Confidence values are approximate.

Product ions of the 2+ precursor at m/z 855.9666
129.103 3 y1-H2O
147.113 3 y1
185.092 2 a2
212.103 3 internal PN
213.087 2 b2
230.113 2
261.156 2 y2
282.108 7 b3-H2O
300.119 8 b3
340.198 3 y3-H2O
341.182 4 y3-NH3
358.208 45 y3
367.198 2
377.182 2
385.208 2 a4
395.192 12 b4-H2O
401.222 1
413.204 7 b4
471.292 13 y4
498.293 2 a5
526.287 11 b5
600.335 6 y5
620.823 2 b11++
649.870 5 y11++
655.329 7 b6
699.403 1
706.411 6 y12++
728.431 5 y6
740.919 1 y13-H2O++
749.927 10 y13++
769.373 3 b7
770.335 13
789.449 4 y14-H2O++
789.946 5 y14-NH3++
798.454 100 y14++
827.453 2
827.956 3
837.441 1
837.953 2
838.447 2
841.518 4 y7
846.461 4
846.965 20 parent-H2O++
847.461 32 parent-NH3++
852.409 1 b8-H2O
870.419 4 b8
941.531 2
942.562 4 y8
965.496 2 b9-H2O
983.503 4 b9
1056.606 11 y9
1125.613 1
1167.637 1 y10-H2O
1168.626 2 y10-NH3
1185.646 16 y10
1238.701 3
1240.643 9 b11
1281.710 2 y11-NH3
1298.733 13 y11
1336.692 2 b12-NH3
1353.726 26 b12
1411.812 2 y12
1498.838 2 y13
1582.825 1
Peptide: DPSLLENTLKELPNK
Estimated confidence: 99%
Modified residues: none

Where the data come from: Conditions of this sample: run type: standard. Dissociation method: HCD. No biological sample was used; the peptides were synthesised.